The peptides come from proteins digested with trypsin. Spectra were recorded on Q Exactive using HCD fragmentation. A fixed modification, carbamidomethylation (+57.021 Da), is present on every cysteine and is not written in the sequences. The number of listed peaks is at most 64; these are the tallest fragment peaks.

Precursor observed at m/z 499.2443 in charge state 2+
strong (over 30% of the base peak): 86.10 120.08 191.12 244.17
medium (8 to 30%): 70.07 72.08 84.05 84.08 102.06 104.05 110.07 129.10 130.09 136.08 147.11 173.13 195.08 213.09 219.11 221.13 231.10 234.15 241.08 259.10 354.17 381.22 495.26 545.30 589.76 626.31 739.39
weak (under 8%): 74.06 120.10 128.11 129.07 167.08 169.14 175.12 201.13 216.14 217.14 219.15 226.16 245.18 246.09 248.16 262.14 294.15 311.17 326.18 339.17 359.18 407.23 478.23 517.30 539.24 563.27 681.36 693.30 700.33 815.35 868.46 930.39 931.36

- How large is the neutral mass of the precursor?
  With 1.00728 as the proton mass, (m/z − 1.00728) × 2 = 996.474 Da.

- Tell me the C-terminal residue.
  It is lysine (K).

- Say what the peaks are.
  147.11 (y(1)); 234.15 (y(2)); 381.22 (y(3)); 495.26 (y(4)); 626.31 (y(5)); 739.39 (y(6)); 259.10 (b(2)); 129.10 (y(1)-H2O); 130.09 (y(1)-NH3); 216.14 (y(2)-H2O); 478.23 (y(4)-NH3); 241.08 (b(2)-H2O); 354.17 (b(3)-H2O); 102.06 (a(1)); 231.10 (a(2)); 246.09 (MN internal); 359.18 (LMN internal); 84.05 (immonium E-H2O); 84.08 (immonium K-NH3); 86.10 (immonium L/I); 104.05 (immonium M); 120.08 (immonium F)

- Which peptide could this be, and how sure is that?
  1) EELMNFSK (0.99)

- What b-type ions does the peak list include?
  b2.

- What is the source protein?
  T-complex protein 1 subunit theta (CCT8, P50990), residues 263 to 270.

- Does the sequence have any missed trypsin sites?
  The peptide contains none.